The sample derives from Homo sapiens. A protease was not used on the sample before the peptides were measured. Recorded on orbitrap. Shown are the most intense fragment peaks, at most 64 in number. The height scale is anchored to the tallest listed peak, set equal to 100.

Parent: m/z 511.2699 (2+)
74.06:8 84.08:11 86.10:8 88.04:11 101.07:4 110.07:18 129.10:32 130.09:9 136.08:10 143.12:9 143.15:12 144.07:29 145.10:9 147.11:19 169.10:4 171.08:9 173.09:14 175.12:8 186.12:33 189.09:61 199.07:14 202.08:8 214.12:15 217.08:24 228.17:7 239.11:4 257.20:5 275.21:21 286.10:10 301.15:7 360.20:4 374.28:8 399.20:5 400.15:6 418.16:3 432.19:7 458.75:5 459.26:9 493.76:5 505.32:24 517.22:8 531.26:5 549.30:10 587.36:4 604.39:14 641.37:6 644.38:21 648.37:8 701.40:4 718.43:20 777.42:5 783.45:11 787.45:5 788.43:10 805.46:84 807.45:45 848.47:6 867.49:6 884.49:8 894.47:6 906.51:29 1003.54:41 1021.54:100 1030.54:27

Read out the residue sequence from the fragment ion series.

Precursor neutral mass is 1020.525 Da (m/z 511.2699, charge state 2+).

y ladder, read from the C-terminal end, beginning with water plus a proton (19.018):
y1 147.11: +128.09 = K
y2 275.21: +128.10 = K
y3 374.28: +99.07 = V
y4 505.32: +131.04 = M
y5 604.39: +99.07 = V
y6 718.43: +114.04 = N
y7 805.46: +87.03 = S
y8 906.51: +101.05 = T
Step from the last y ion to MH+: 115.02 = D

b ladder, starting at 1.007 for a proton, read from the N-terminus:
b2 217.08: +216.07 = a gap that could be D + T, or E + S
b4 418.16: +201.08 = a gap that could be N + S
b5 517.22: +99.06 = V

The matched peptide reads DTSNVMVKK and has a calculated mass of 1020.527 Da.

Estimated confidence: 0.99
Ion assignments:
ion	m/z
Imm-T	74.06
Imm-K-NH3	84.08
a1	88.04
y1-H2O	129.10
y1-NH3	130.09
y1	147.11
a2	189.09
b2-H2O	199.07
b2	217.08
y2-H2O	257.20
y2	275.21
b3-H2O	286.10
int(SNV)	301.15
y3	374.28
b4-H2O	400.15
b4	418.16
int(SNVM)	432.19
y4	505.32
b5	517.22
y5-NH3	587.36
y5	604.39
y6-NH3	701.40
y6	718.43
y7-H2O	787.45
y7-NH3	788.43
y7	805.46
y8	906.51
precursor	1021.54
Looks chimeric with: NVYGKVANR (2+, m/z 510.78): y1 175.12, b2 214.12, y3 360.20, y4 459.26, y6 644.38, y7 807.45